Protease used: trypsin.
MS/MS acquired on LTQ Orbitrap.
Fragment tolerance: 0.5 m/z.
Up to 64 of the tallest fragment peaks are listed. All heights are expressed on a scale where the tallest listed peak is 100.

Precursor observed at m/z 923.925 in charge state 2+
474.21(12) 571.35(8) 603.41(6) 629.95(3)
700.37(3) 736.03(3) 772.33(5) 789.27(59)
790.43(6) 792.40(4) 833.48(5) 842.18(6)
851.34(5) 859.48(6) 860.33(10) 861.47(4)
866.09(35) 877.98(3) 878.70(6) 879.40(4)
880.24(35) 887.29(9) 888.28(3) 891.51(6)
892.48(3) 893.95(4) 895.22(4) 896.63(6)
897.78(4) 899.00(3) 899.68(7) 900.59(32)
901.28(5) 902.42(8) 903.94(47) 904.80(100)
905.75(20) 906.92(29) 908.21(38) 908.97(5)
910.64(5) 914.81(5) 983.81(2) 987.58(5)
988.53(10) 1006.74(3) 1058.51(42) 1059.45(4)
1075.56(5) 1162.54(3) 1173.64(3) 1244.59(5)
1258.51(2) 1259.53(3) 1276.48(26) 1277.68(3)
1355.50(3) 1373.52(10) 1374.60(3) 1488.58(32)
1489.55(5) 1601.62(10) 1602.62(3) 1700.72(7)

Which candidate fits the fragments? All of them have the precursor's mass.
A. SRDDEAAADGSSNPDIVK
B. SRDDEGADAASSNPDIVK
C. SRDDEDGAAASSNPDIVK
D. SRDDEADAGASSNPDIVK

D

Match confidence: very high, 99%
Ion assignments:
571.35	y5
859.48	y8
987.58	y10
1058.51	y11
1173.64	y12
1244.59	y13
880.24	y17 2+
789.27	b7
860.33	b8
988.53	b10
1162.54	b12
1276.48	b13
1373.52	b14
1601.62	b16
1700.72	b17
1258.51	b13-H2O
1259.53	b13-NH3
1355.50	b14-H2O
474.21	b4 or y4
1488.58	y15 or b15
790.43	b7 13C
861.47	b8 13C
1059.45	y11 13C
1277.68	b13 13C
1374.60	b14 13C
1602.62	b16 13C